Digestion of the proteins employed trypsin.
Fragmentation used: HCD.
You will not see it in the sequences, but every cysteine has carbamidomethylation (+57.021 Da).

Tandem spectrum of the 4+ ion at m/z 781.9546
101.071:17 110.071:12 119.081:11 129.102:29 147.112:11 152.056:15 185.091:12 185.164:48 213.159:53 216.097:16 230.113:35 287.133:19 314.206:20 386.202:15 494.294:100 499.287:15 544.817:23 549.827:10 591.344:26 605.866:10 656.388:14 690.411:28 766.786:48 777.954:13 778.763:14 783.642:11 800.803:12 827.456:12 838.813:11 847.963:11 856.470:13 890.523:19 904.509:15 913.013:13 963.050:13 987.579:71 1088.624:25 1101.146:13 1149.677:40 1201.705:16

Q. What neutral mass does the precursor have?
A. Multiplying (m/z − 1.00728) by 4 gives a neutral mass of 3123.789 Da.

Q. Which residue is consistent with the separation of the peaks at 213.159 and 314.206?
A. Between the peaks lies a gap of 101.047, matching threonine (T), for which the residue mass is 101.048.

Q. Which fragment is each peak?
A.
147.11  y1 +K
591.34  y5
690.41  y6 +V
890.52  y8 +SI
987.58  y9 +P
494.29  y9++
1088.62  y10 +T
544.82  y10++
1201.71  y11 +L
1101.15  y20++
1149.68  y21++ +P
766.79  y21+++
213.16  b2 +VL
314.21  b3 +T
499.29  b5 +QG
827.46  b8 +INT
856.47  b16++
913.01  b17++ +L
129.10  y1-H2O
847.96  b16-NH3++
904.51  b17-NH3++
185.16  a2
185.09  int(PS)
216.10  int(NT)
230.11  int(TQ)
287.13  int(TQG)
386.20  int(GINT)
101.07  imm. Q
110.07  imm. H

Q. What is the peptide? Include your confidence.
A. VLTQGINTPPVLVHNQLVLTPSIVTTNKK [0.99]

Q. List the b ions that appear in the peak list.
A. b2, b3, b5, b8, b16 and b17.

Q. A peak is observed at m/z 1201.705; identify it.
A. The signal at m/z 1201.705 is annotated y11: the last 11 residues (LTPSIVTTNKK), charge 1+.

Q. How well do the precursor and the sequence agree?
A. m/z (calc) = 781.9578; error = -4.1 ppm.

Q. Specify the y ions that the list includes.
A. y1, y5, y6, y8, y9, y10, y11, y20 and y21.